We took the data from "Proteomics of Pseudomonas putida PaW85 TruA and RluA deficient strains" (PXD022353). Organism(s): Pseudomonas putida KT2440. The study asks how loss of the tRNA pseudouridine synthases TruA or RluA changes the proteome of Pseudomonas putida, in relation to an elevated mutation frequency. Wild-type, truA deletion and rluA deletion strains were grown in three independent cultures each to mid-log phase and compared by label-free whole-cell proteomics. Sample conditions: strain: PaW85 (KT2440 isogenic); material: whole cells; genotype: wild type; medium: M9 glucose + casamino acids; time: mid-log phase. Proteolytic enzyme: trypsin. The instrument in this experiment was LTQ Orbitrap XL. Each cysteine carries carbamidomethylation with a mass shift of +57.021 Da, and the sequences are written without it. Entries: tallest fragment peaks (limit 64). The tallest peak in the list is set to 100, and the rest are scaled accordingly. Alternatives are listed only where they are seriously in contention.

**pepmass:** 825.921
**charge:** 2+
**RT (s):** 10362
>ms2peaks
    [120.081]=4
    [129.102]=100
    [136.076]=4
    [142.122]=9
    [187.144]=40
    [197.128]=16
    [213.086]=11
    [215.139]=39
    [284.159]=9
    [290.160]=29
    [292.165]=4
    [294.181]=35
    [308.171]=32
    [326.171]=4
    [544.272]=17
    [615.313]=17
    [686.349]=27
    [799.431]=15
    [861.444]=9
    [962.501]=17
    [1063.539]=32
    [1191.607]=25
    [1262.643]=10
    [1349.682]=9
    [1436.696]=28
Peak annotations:
ion	m/z
Imm-F	120.081
Imm-Y	136.076
a2	187.144
b2-H2O	197.128
b2	215.139
b3-H2O	284.159
int YK	292.165
y2	294.181
y4	544.272
y5	615.313
y6	686.349
y7	799.431
y8	962.501
y9	1063.539
y10	1191.607
y11	1262.643
y12	1349.682
y13	1436.696
ID: LTSSAQTYLAASYKF
How sure: 0.99
Modified residues: none; Theoretical neutral mass: 1649.8301 Da; Intensity explained: 64%; Cleavages seen: 11 of 14; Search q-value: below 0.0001; Observed mass: 1649.827 Da; Residues whose order the peaks leave open: L1-T2, S12-Y13, K14-F15